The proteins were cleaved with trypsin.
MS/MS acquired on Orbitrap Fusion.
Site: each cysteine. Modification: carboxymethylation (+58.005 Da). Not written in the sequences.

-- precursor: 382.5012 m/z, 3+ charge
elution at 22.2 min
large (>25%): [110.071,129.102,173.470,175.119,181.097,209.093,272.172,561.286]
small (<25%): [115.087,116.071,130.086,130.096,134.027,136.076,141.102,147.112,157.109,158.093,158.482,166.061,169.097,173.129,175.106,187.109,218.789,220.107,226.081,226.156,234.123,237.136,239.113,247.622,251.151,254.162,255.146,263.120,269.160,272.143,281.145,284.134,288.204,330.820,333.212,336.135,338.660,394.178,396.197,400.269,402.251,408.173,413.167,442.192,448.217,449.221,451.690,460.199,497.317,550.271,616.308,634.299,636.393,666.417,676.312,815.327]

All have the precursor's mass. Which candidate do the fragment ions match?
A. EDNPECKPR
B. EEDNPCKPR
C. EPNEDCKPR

C: EPNEDCKPR.

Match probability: 0.99
Fragment ions: 175.119 is y1; 272.172 is y2; 400.269 is y3; 561.286 is y4; 281.145 is y4^2; 676.312 is y5; 338.660 is y5^2; 460.199 is y7^2; 157.109 is y1-H2O; 158.093 is y1-NH3; 254.162 is y2-H2O; 255.146 is y2-NH3; 394.178 is y6-H2O^2; 451.690 is y7-NH3^2; 209.093 is b2-H2O